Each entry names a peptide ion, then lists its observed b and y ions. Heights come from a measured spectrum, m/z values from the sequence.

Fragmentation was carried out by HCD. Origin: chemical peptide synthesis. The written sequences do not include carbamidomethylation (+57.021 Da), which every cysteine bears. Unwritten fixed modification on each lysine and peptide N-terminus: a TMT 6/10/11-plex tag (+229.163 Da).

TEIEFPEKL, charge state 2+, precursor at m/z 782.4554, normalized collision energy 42
<pre>
331.218/34 <b1+>
358.231/1 <y4++>
460.260/100 <b2+>
489.360/31 <y2+>
573.345/33 <b3+>
618.402/5 <y3+>
702.387/89 <b4+>
715.455/69 <y4+>
716.908/3 <b8++>
849.456/26 <b5+>
862.524/20 <y5+>
946.508/2 <b6+>
991.566/9 <y6+>
1075.551/4 <b7+>
1104.650/4 <y7+>
1233.693/2 <y8+>
</pre>

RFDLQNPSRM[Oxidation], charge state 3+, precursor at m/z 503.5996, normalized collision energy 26
<pre>
166.053/13 <y1+>
253.623/6 <y4++>
324.687/100 <b3++>
381.229/6 <b4++>
445.258/18 <b5++>
502.280/59 <b6++>
506.239/30 <y4+>
550.806/3 <b7++>
594.322/12 <b8++>
620.282/12 <y5+>
672.373/12 <b9++>
748.341/5 <y6+>
861.425/33 <y7+>
889.509/4 <b5+>
1003.552/3 <b6+>
</pre>

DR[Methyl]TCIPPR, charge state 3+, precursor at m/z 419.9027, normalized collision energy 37
<pre>
175.119/75 <y1+>
185.116/10 <y3++>
258.161/13 <b2++>
272.172/18 <y2+>
308.684/10 <b3++>
345.197/13 <b1+>
369.224/100 <y3+>
388.700/65 <b4++>
445.242/46 <b5++>
457.255/23 <y7++>
482.309/15 <y4+>
642.339/17 <y5+>
743.387/14 <y6+>
</pre>

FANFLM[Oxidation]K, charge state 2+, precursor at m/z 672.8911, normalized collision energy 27
<pre>
376.276/62 <y1+>
377.239/100 <b1+>
448.276/69 <b2+>
523.311/38 <y2+>
562.319/49 <b3+>
636.395/43 <y3+>
709.387/51 <b4+>
783.464/19 <y4+>
822.471/38 <b5+>
897.507/34 <y5+>
968.544/38 <y6+>
969.507/23 <b6+>
</pre>

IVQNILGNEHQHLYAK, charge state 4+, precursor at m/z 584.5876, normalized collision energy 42
<pre>
343.254/50 <b1+>
376.276/41 <y1+>
430.763/3 <y5++>
442.323/64 <b2+>
447.313/44 <y2+>
563.322/7 <y7++>
570.381/68 <b3+>
610.376/65 <y3+>
627.843/2 <y8++>
674.383/4 <b10++>
684.424/100 <b4+>
684.865/2 <y9++>
713.375/17 <y10++>
723.460/36 <y4+>
738.412/2 <b11++>
769.917/13 <y11++>
797.508/15 <b5+>
860.519/30 <y5+>
988.578/9 <y6+>
1125.637/1 <y7+>
</pre>